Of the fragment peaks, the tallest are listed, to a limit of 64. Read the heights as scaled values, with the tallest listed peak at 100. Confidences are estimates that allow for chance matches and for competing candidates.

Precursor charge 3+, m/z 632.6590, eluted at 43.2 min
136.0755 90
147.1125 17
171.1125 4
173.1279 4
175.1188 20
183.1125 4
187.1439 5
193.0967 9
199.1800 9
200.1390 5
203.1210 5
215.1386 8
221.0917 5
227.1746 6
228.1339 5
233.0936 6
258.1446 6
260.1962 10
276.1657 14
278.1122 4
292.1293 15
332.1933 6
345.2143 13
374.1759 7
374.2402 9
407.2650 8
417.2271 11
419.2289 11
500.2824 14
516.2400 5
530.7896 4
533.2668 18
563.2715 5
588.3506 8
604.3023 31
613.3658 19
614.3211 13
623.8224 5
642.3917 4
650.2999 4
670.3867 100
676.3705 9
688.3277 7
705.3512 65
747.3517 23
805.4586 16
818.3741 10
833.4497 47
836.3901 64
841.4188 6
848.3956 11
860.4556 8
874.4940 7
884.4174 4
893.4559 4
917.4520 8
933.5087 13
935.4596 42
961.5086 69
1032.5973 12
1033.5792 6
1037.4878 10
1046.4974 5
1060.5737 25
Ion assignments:
m/z 136.0755: Y immonium
m/z 147.1125: y1
m/z 171.1125: internal-LG
m/z 187.1439: internal-LT-CO
m/z 193.0967: internal-GY-CO
m/z 200.1390: internal-QV-CO
m/z 215.1386: internal-LT
m/z 221.0917: internal-GY
m/z 228.1339: internal-QV
m/z 233.0936: internal-MT
m/z 258.1446: y2-NH3
m/z 292.1293: internal-YQ
m/z 332.1933: y3
m/z 417.2271: b7^2
m/z 419.2289: y4
m/z 500.2824: b4
m/z 516.2400: y5-NH3
m/z 530.7896: b9^2
m/z 533.2668: y5
m/z 604.3023: y6
m/z 613.3658: b5
m/z 642.3917: a6
m/z 670.3867: b6
m/z 688.3277: y7-NH3
m/z 705.3512: y7
m/z 805.4586: a7
m/z 818.3741: y8-H2O
m/z 833.4497: b7
m/z 836.3901: y8
m/z 917.4520: y9-H2O
m/z 933.5087: a8
m/z 935.4596: y9
m/z 961.5086: b8
m/z 1046.4974: y10-NH3
m/z 1060.5737: b9
Candidates, best first:
#1 RLTELGYQVMTANSGQK (confident)
Modifications: none
Precursor mass error: -1.0 ppm
Explained intensity: 76%
Backbone bonds with an ion: 12 of 16
Observed mass: 1894.955 Da

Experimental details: The sample analysed here came from Maribacter sp. MAR_2009_72. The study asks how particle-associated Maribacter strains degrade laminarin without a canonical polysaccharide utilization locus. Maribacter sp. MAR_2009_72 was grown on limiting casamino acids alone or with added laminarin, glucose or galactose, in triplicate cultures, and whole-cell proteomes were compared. Recorded for this sample: strain: MAR_2009_72 (DSM 29384); material: cells; medium: HaHa_100V with 0.3 g/L casamino acids; treatment: galactose; dose: 2 g/L; time: harvest at OD600 0.25. The protease here was trypsin. Acquired on Q Exactive HF with HCD.